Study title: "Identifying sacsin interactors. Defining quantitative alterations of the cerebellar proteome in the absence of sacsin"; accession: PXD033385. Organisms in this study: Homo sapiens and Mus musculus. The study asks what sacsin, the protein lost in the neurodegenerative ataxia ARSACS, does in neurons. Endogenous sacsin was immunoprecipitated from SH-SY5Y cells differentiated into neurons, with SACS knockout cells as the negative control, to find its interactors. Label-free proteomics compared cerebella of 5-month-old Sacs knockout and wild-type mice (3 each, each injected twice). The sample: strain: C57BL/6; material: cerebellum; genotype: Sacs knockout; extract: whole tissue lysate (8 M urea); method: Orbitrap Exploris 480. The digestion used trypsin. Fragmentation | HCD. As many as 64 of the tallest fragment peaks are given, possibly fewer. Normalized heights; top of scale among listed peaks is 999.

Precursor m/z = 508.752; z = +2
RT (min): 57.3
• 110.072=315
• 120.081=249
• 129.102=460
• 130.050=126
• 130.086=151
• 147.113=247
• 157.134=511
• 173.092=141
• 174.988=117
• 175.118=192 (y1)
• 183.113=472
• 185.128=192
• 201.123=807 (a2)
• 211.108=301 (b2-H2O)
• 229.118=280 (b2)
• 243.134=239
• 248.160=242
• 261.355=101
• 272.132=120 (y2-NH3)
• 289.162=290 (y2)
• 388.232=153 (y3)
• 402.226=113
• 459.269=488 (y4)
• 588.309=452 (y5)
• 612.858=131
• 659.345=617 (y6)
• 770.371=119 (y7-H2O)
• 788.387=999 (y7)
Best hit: EVEAEAVNR
Certainty: 99%
Calculated mass: 1015.4934 Da
Intensity explained: 56%
Cleavages seen: 7 of 8
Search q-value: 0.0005
Cleavage: one end was not made by the enzyme